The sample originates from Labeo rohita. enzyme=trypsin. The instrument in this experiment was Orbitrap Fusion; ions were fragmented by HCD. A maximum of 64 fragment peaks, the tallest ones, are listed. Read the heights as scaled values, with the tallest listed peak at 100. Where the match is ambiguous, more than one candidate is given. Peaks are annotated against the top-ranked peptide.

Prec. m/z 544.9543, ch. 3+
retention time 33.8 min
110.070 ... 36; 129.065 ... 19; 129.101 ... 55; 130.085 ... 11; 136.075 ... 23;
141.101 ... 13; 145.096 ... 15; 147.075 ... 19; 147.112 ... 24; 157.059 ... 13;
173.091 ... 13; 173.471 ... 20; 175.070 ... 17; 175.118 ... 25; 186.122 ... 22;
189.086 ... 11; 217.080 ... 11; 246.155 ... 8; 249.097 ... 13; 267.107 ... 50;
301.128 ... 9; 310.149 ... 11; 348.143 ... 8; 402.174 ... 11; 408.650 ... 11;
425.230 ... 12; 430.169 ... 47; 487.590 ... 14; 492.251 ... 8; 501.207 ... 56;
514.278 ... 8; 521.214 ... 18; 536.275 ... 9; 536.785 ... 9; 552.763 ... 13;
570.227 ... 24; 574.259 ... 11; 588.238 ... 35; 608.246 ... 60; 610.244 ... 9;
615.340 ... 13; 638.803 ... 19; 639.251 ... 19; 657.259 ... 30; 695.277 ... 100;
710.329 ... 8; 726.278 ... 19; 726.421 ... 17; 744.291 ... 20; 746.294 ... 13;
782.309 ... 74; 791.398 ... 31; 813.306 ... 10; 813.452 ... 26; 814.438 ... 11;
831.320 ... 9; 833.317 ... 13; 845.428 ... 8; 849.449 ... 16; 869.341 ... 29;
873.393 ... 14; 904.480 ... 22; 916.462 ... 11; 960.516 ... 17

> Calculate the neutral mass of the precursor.
The calculation (m/z − 1.00728) × 3 returns 1631.841 Da.

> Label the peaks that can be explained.
129.101 y1-H2O; 110.070 imm H; 147.112 y1; 136.075 imm Y; 638.803 b12++; 849.449 y8; 145.096 a2; 487.590 y13+++; 615.340 y6; 173.091 b2; 425.230 y8++; 130.085 y1-NH3; 310.149 b3; 574.259 b5

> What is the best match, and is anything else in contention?
* TAHYTPLPHGSNPLK	secure